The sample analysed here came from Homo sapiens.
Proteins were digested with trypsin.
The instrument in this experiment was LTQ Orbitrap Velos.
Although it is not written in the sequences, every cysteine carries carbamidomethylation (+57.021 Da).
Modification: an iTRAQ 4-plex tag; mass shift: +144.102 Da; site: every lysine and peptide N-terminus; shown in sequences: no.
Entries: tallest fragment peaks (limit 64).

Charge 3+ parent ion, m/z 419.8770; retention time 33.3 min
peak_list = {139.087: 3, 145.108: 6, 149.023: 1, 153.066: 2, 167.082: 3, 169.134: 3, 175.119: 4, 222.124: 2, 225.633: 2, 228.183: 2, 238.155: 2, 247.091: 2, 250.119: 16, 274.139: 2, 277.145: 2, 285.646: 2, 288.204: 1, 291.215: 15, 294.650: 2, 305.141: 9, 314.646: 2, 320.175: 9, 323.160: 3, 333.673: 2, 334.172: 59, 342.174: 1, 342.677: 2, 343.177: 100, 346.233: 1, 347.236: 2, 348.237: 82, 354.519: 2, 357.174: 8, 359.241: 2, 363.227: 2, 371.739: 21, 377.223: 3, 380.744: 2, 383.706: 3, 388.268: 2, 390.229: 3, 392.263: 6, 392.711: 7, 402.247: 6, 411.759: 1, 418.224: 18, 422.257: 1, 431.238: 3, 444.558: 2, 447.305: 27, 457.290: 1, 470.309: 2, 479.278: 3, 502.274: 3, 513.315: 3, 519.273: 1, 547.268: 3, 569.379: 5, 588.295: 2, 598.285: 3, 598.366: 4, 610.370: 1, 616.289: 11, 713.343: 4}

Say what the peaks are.
291.22 [y1] | 348.24 [y2] | 447.31 [y3] | 305.14 [b1] | 418.22 [b2] | 547.27 [b3] | 616.29 [b4-H3PO4] | 713.34 [b5-H3PO4] | 277.15 [a1] | 390.23 [a2] | 519.27 [a3] | 145.11 [whole tag]

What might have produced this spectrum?
CLES(ph)PVGK
Assignment confidence: very high

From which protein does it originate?
Isoform 2 of Casein kinase I isoform alpha (CSNK1A1, P48729-2), residues 153 to 160.

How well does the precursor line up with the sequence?
The error is +1.0 ppm, given a calculated m/z of 419.8766.